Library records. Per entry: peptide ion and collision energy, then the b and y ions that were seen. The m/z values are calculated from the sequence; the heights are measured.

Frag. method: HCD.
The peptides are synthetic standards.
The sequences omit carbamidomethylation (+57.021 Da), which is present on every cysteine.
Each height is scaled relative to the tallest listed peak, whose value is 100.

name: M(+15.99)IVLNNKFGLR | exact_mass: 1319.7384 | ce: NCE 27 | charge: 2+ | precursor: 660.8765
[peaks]
1060.626(100) y9
961.558(99) y8
360.195(74) b3
261.127(71) b2
848.474(69) y7
530.817(65) y9^2
288.203(41) y2
175.119(23) y1
481.283(23) y8^2
492.293(22) y4
734.431(19) y6
345.224(18) y3
424.741(8) y7^2
473.279(8) b4
1173.710(8) y10
701.365(6) b6
976.528(6) b8
END

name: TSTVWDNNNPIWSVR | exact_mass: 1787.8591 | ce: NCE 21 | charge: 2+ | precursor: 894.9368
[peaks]
361.219(100) y3
1400.671(91) y11
757.436(74) y6
547.299(65) y4
1214.591(65) y10
700.839(41) y11^2
389.203(35) b4
175.119(32) y1
871.478(24) y7
1032.438(24) b9
1099.564(24) y9
575.282(21) b5
800.897(21) y13^2
1428.654(21) b12
750.373(18) y12^2
985.521(18) y8
1242.575(18) b11
274.187(15) y2
290.135(15) b3
690.309(12) b6
918.395(6) b8
1499.739(6) y12
1614.755(6) b14
660.383(3) y5
804.352(3) b7
END

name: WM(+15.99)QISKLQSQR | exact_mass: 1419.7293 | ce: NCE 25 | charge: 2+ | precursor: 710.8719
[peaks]
846.479(100) y7
1087.622(78) y9
334.122(52) b2
617.832(48) y10^2
631.352(46) y5
462.181(37) b3
959.563(37) y8
518.268(33) y4
575.265(33) b4
544.315(28) y9^2
759.447(28) y6
390.210(26) y3
175.119(17) y1
903.476(9) b7
1031.534(9) b8
662.297(7) b5
303.178(4) y2
790.392(4) b6
1118.566(4) b9
1246.625(4) b10
END

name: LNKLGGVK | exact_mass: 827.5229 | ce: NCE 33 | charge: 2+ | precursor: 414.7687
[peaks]
473.308(100) y5
715.446(96) y7
601.403(88) y6
360.224(85) y4
147.113(64) y1
358.227(42) y7^2
228.134(28) b2
356.229(19) b3
303.203(14) y3
246.181(12) y2
583.356(9) b6
301.205(8) y6^2
469.313(8) b4
682.425(6) b7
341.716(2) b7^2
END

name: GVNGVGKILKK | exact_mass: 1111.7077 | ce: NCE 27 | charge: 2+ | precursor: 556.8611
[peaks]
478.816(100) y9^2
147.113(93) y1
686.492(68) y6
956.625(63) y9
838.515(41) b9
842.582(39) y8
725.430(35) b8
966.609(29) b10
157.097(24) b2
275.208(23) y2
271.140(19) b3
785.561(18) y7
328.162(17) b4
388.292(12) y3
421.795(12) y8^2
427.230(10) b5
501.376(9) y4
528.350(9) y10^2
END

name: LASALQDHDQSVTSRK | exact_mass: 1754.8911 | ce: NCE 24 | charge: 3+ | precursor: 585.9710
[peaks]
786.392(100) y14^2
821.911(24) y15^2
185.128(18) b2
707.358(17) y12^2
650.816(11) y11^2
742.876(11) y13^2
586.786(5) y10^2
272.160(4) b3
491.294(3) y4
343.198(2) b4
529.273(2) y9^2
403.230(1) y7^2
END

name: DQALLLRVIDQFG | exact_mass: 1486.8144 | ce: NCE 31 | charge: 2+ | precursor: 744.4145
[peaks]
223.108(100) y2
244.093(83) b2
1022.636(64) b9
315.130(61) b3
1265.721(47) b11
947.531(42) y8
1137.663(40) b10
1060.615(28) y9
1244.736(27) y11
834.447(26) y7
428.214(25) b4
569.335(15) b10^2
END

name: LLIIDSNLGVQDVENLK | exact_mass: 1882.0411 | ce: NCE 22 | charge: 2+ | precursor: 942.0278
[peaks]
1001.526(100) y9
340.259(47) b3
1430.712(47) y13
845.436(43) y7
882.529(43) b8
227.175(38) b2
828.944(34) y15^2
503.282(32) y4
1114.610(26) y10
772.402(23) y14^2
1543.796(23) y14
769.445(21) b7
1315.685(21) y12
374.240(19) y3
717.378(19) y6
1038.619(19) b10
147.113(17) y1
568.370(17) b5
1228.653(17) y11
453.344(15) b4
944.505(15) y8
260.197(13) y2
602.351(11) y5
1380.773(11) b13
1166.678(9) b11
1736.943(9) b16
655.403(6) b6
939.551(6) b9
1509.816(6) b14
1623.859(4) b15
1656.880(4) y15
1281.705(2) b12
END

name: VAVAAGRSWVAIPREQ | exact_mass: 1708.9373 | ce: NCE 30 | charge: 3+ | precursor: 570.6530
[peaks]
720.889(100) y13^2
770.423(78) y14^2
171.113(48) b2
529.273(47) y4
685.370(42) y12^2
805.942(32) y15^2
713.394(23) y6
649.852(19) y11^2
270.181(13) b3
898.489(9) b9
642.357(7) y5
147.076(5) y1
265.140(5) y4^2
449.748(5) b9^2
1068.595(5) b11
313.193(4) b7^2
341.218(4) b4
812.462(4) y7
499.283(2) b10^2
997.558(2) b10
998.542(2) y8
412.255(1) b5
621.341(1) y10^2
END

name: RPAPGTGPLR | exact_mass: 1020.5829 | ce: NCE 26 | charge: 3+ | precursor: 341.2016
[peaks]
325.198(100) b3
385.256(82) y3
442.277(64) y4
479.272(49) b5
254.161(44) b2
193.132(36) y3^2
600.346(24) y6
288.203(21) y2
175.119(18) y1
543.325(17) y5
349.203(10) y7^2
221.642(9) y4^2
580.320(6) b6
637.342(4) b7
240.140(3) b5^2
272.166(3) y5^2
290.664(3) b6^2
211.629(2) b4^2
697.399(1) y7
END

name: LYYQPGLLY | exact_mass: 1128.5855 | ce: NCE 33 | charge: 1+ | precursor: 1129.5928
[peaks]
562.324(100) y5
277.155(47) b2
440.218(15) b3
295.165(10) y2
835.435(8) b7
568.277(6) b4
722.351(4) b6
690.382(3) y6
948.519(3) b8
408.249(2) y3
182.081(1) y1
465.271(1) y4
END

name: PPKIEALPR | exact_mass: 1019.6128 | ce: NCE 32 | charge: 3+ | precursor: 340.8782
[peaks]
698.420(100) y6
272.172(99) y2
585.336(69) y5
456.293(68) y4
175.119(40) y1
826.515(29) y7
385.256(17) y3
323.208(15) b3
636.372(12) b6
413.761(11) y7^2
195.113(9) b2
462.287(9) y8^2
565.334(8) b5
136.589(3) y2^2
END

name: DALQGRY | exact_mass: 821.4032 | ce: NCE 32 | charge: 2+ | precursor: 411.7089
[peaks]
523.262(100) y4
395.204(51) y3
636.346(46) y5
187.071(28) b2
182.081(8) y1
300.155(4) b3
318.677(3) y5^2
338.182(3) y2
707.383(2) y6
262.135(1) y4^2
641.337(1) b6
END